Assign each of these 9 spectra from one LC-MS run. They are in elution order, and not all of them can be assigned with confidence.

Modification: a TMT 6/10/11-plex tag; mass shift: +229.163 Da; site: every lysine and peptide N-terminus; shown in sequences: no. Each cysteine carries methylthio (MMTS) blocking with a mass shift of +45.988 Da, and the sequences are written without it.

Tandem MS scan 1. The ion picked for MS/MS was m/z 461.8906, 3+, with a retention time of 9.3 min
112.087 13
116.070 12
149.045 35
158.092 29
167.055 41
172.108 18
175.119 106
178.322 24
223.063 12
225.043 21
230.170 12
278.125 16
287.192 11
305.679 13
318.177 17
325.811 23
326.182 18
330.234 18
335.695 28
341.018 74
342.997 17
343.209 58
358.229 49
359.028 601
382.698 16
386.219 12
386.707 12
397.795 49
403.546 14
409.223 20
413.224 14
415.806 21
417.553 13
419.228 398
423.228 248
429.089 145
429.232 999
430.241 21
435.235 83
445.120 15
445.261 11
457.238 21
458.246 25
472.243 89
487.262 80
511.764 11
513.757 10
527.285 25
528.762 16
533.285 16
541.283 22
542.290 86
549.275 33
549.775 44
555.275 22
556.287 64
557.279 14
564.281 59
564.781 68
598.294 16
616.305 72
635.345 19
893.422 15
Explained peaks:
ion	m/z
parent-98^3+	429.232
y1	175.119
b8-98^2+	472.243
y5	487.262
y6	616.305
b10-98^2+	556.287
y3	343.209
b2	358.229
y1-17	158.092
b5-98^2+	335.695
y4	430.241
y3-17	326.182
a2	330.234
y3^2+	172.108
y6-18	598.294
Imm-R-17	112.087
whole tag	230.170
y7^2+	386.707
b3	445.261
b1	287.192
Sequence: GASS(+79.97)REGSPAR, 0.95
Mass error: -0.5 ppm

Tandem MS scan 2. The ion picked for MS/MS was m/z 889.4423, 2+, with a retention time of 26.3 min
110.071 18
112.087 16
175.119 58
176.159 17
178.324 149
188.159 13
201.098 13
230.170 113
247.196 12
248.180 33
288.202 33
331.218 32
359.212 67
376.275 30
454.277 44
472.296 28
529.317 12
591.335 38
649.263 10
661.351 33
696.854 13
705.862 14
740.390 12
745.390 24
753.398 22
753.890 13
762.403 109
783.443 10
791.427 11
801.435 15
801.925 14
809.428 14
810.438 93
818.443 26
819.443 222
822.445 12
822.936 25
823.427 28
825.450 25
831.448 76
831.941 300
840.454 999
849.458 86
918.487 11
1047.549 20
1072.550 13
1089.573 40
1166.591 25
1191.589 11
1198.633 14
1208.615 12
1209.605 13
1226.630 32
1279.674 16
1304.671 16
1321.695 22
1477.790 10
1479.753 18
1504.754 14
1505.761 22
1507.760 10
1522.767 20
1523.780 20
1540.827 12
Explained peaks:
ion	m/z
parent-98^2+	840.454
whole tag	230.170
b1	359.212
y1	175.119
y4-98	454.277
b8	1089.573
y5-98	591.335
y12-98^2+	661.351
y2	288.202
a1	331.218
b9	1226.630
b2	472.296
b5	745.390
b12-98^2+	753.398
y12-98	1321.695
Imm-H	110.071
Imm-R-17	112.087
a9	1198.633
b9-17	1209.605
b8-17	1072.550
b11-98^2+	696.854
b3	529.317
b9-18	1208.615
Sequence: ELGSESTRHPS(+79.97)LR, 0.99
Mass error: -1.2 ppm

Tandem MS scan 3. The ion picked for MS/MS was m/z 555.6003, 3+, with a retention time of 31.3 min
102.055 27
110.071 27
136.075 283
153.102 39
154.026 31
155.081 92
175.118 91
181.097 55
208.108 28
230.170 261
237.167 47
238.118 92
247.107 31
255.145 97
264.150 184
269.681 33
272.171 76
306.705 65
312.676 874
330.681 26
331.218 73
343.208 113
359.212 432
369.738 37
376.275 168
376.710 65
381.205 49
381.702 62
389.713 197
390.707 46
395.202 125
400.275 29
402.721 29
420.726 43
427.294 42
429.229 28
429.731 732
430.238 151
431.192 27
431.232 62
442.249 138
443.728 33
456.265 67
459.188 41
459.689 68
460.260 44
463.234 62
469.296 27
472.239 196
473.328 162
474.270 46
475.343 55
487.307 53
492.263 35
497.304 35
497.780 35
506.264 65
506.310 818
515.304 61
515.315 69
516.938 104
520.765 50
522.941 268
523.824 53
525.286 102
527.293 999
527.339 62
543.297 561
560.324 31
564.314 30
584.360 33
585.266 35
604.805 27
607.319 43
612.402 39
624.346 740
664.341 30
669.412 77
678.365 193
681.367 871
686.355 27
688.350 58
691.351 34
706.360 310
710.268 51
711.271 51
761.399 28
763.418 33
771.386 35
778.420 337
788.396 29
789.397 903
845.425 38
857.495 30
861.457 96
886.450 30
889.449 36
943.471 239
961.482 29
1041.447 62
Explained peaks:
ion	m/z
y5	527.293
b5-98	789.397
y6^2+	312.676
y7	681.367
y6	624.346
b3	543.297
b1	359.212
y8	778.420
b4	706.360
Imm-Y	136.075
parent-98^3+	522.941
whole tag	230.170
b7-98	943.471
y8^2+	389.713
a4	678.365
y5^2+	264.150
y4	430.238
y3	343.208
b3-18	525.286
y2-17	255.145
y9-98	861.457
internal PG	155.081
y1	175.118
y2	272.171
a1	331.218
b2	456.265
b7	1041.447
y9-98^2+	431.232
a3	515.304
b4-18	688.350
y8-17^2+	381.205
y6-17	607.319
y7-17	664.341
b6-98	886.450
y8-17	761.399
Imm-E	102.055
y12-98^2+	604.805
Sequence: EPSYT(+79.97)PGPPSAPR, 0.99
Mass error: -1.2 ppm

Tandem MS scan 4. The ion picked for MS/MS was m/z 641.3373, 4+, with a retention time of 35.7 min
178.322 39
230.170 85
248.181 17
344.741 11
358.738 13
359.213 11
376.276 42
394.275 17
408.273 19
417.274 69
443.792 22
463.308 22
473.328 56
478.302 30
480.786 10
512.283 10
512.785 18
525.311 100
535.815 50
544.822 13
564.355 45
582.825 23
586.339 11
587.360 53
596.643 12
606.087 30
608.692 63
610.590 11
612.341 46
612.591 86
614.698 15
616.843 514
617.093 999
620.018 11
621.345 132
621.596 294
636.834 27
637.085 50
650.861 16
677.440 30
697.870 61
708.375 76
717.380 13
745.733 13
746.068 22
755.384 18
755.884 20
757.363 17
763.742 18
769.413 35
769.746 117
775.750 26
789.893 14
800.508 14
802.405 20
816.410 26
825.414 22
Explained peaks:
ion	m/z
parent-98^4+ iso1	617.093
parent-98^4+	616.843
y7^2+	525.311
whole tag	230.170
b9-98^2+	708.375
y5^2+	417.274
y10^2+	697.870
b6-98^2+	535.815
parent-17^4+	637.085
y3	564.355
y1	376.276
b5-98^2+	478.302
y4	677.440
parent-18^4+	636.834
b11-98^2+	816.410
y8^2+	582.825
y13-98^2+	825.414
y2	463.308
b4^2+	443.792
y11^2+ iso1	755.884
b3^2+	408.273
y11^2+	755.384
b9^2+	757.363
b8-98^2+	650.861
y12-98^2+	789.893
b2^2+	358.738
b7-98^2+	586.339
b1	359.213
Sequence: EKVAS(+79.97)DTEDTDRITSK, 0.99
Mass error: +0.3 ppm

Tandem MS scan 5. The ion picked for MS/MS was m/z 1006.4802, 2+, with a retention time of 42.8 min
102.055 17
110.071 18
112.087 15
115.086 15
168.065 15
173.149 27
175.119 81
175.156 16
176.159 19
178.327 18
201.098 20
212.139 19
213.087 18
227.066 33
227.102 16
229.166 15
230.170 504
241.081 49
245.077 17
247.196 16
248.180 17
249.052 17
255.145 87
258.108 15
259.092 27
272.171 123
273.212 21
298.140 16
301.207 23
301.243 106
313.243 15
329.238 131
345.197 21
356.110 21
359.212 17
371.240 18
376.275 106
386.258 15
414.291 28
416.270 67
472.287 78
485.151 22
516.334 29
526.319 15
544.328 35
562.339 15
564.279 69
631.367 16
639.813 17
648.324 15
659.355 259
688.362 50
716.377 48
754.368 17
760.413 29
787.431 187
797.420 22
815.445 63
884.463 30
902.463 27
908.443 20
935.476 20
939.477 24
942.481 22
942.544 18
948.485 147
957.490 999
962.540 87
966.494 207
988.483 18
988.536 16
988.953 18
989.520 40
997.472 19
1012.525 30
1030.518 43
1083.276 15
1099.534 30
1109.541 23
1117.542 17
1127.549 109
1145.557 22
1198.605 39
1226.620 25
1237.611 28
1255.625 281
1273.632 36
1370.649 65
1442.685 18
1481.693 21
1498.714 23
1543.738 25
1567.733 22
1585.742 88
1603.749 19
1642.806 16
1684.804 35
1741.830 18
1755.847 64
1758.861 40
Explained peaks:
ion	m/z
parent-98^2+	957.490
whole tag	230.170
y12-98	1255.625
b4	659.355
y7	787.431
b1	329.238
y2	272.171
b9-98	1127.549
a1	301.243
y15-98	1585.742
y2-17	255.145
y1	175.119
y4	472.287
b2	416.270
y13-98	1370.649
b6	815.445
y6	688.362
b5	716.377
y9	1030.518
y11-98	1198.605
b3	544.328
y10-98	1099.534
b7-98	884.463
b8-98	1012.525
a3	516.334
y8	902.463
b10-98	1226.620
b13-98	1543.738
y14-98	1498.714
parent-18^2+	997.472
y3	371.240
b12-98	1442.685
Imm-E	102.055
b14-98	1642.806
Imm-R-17	112.087
b3-18	526.319
Sequence: VSQDGVS(+79.97)QDVSETVPR, 0.99
Mass error: -0.2 ppm

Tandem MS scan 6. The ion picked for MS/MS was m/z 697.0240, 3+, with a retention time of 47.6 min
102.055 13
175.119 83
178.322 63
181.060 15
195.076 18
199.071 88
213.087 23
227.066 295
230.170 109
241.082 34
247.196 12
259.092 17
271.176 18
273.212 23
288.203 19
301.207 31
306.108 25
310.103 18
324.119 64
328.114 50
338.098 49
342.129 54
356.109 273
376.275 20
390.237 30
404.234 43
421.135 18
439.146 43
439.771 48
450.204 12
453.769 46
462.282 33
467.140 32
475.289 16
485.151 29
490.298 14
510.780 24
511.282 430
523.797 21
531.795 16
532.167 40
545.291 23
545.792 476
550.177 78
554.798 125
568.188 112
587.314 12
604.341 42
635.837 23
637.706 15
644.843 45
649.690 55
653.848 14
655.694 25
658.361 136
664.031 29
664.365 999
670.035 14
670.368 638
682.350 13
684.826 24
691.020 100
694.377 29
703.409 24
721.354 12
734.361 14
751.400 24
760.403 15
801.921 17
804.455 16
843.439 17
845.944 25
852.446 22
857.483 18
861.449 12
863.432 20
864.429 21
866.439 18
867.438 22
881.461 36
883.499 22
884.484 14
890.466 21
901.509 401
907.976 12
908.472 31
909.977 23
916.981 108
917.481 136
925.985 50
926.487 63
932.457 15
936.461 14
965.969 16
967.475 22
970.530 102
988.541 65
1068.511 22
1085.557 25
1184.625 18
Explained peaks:
ion	m/z
parent-98^3+	664.365
b6-98^2+	545.792
b5^2+	511.282
y8	901.509
whole tag	230.170
y9-98	970.530
parent-18^3+	691.020
y1	175.119
b4^2+	453.769
b8-98^2+	644.843
b3^2+	404.234
y5	604.341
b1	301.207
b9-98^2+	694.377
y13-98^2+	845.944
y10-98	1085.557
y6	703.409
b10-98^2+	751.400
b8-18^2+	684.826
a1	273.212
b12-98^2+	852.446
y8-18	883.499
y9	1068.511
y2	288.203
y2-17	271.176
y11-98	1184.625
b11-98^2+	801.921
y7	804.455
y4	490.298
y8-17	884.484
b9-18^2+	734.361
y5-17	587.314
b2	450.204
internal CKVD	721.354
Sequence: ACKVDS(+79.97)PTVNTTLR, 0.99
Mass error: -0.6 ppm

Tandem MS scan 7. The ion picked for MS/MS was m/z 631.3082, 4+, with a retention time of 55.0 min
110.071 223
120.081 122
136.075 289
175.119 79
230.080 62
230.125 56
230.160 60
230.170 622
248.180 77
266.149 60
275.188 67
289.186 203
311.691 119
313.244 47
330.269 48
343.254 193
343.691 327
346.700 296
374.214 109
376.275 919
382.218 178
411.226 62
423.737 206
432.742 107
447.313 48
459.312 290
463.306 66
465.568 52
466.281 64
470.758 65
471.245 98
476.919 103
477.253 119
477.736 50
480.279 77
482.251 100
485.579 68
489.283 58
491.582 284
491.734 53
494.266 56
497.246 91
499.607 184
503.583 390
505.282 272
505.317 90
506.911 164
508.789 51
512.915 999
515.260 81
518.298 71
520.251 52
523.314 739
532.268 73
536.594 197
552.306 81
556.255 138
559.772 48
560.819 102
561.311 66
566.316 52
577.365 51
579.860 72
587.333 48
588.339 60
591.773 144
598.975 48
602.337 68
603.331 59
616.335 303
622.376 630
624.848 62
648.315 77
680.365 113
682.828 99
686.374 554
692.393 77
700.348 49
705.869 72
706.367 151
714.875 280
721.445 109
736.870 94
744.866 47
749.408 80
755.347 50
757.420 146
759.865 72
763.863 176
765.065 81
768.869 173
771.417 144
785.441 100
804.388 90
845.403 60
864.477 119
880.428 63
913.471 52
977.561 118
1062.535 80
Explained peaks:
ion	m/z
y1	376.275
y2	523.314
y3-64	622.376
whole tag	230.170
y3	686.374
y3^2+	343.691
b10-98^2+	616.335
b4^2+	346.700
y2-64	459.312
Imm-Y	136.075
Imm-H	110.071
b6-18^2+	423.737
b3^2+	289.186
b1	343.254
b5^2+	382.218
b12-98^2+	763.863
y3-64^2+	311.691
b6	864.477
b7	977.561
b11-98^2+	680.365
y4-64	721.445
b6^2+	432.742
y4	785.441
b9-98^2+	552.306
b4	692.393
b7-18^2+	480.279
b7^2+	489.283
b8-18^2+	508.789
b3	577.365
Sequence: LPHDATLGS(+79.97)QQS(+79.97)LVYM(+15.99)K, 0.60; or LPHDAT(+79.97)LGSQQS(+79.97)LVYM(+15.99)K, 0.35
Localization is not certain.

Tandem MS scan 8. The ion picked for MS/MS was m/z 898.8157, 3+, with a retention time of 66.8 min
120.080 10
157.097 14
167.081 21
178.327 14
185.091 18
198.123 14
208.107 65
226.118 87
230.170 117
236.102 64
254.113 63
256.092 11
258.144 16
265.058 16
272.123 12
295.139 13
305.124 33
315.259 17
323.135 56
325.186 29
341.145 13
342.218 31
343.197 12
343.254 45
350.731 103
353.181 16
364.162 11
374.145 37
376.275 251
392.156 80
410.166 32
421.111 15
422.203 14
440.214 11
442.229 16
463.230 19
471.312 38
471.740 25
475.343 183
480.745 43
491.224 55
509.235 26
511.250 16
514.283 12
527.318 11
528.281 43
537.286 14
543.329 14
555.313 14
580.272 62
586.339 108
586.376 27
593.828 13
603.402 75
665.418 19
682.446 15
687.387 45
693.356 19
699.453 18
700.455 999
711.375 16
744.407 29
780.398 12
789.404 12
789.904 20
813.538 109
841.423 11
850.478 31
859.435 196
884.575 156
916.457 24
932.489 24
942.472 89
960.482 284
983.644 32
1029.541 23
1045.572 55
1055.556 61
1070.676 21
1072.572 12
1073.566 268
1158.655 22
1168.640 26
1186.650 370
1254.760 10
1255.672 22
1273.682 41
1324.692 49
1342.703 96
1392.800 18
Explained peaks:
ion	m/z
y4	700.455
b9	1186.650
b7	960.482
b8	1073.566
y1	376.275
b6	859.435
y2	475.343
y6	884.575
whole tag	230.170
y5	813.538
b3	586.339
y4^2+	350.731
b11-98	1342.703
b7-18	942.472
internal PQ	226.118
y3	603.402
internal PSS-18	254.113
b8-18	1055.556
a8	1045.572
b4	687.387
b1	343.254
b10	1273.682
b2	471.312
y7	983.644
y4-17^2+	342.218
b5	744.407
internal PQV	325.186
y3-17	586.376
b9-18	1168.640
a7	932.489
b10-18	1255.672
a9	1158.655
internal PS-18	167.081
y8	1070.676
internal PS	185.091
a1	315.259
internal PSSVA	442.229
internal SVA	258.144
internal S(+79.97)P	265.058
y4-18	682.446
internal PSSVAL	555.313
internal PS-28	157.097
internal PQ-28	198.123
internal PSS	272.123
b6-18	841.423
y10	1254.760
Sequence: IQDTGDTILSS(+79.97)PSSVALPQVK, 0.95
Mass error: -1.5 ppm

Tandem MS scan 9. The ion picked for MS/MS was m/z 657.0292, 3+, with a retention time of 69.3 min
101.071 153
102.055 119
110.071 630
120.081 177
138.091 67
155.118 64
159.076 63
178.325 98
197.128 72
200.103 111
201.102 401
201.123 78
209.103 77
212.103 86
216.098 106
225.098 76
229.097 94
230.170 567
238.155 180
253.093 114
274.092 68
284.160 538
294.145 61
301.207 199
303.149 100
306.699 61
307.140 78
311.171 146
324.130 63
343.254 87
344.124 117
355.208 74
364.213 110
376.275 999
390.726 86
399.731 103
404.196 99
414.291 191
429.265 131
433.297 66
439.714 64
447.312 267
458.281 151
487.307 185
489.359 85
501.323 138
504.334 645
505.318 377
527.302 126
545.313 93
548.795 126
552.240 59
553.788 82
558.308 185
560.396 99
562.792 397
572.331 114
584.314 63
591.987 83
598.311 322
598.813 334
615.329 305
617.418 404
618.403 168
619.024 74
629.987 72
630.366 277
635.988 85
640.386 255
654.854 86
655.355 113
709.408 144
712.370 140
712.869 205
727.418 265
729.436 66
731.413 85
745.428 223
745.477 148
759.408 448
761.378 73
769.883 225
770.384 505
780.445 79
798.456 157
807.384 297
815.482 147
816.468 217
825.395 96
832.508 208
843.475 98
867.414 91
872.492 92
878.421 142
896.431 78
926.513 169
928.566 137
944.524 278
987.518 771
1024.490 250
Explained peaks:
ion	m/z
y1	376.275
y2	504.334
whole tag	230.170
y3	617.418
b5-18	807.384
b5-98	727.418
b4-98	640.386
b7	1024.490
y5	832.508
y2-17	487.307
b7-98	926.513
b6-98	798.456
Imm-Q	101.071
b2	458.281
y4	745.477
y5-17	815.482
b6-18	878.421
y6-17	928.566
b3-98	527.302
b5	825.395
b1	343.254
b6	896.431
Sequence: IDS(+79.97)LSAQLSQLQK, 0.95
Mass error: -2.1 ppm

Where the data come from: Biological source: Mus musculus. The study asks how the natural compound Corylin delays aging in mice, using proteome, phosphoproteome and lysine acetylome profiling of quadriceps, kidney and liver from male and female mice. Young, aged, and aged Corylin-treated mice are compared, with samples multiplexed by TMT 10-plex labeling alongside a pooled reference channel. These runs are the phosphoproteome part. The sample: strain: C57BL/6J; material: quadriceps muscle; extract: TiO2 phosphopeptide enrichment (acetyl-lysine flow-through); sex: female; mixed groups: young, aged, aged + Corylin, pooled reference. Protease for the digest: trypsin. The data come from Orbitrap Fusion Lumos.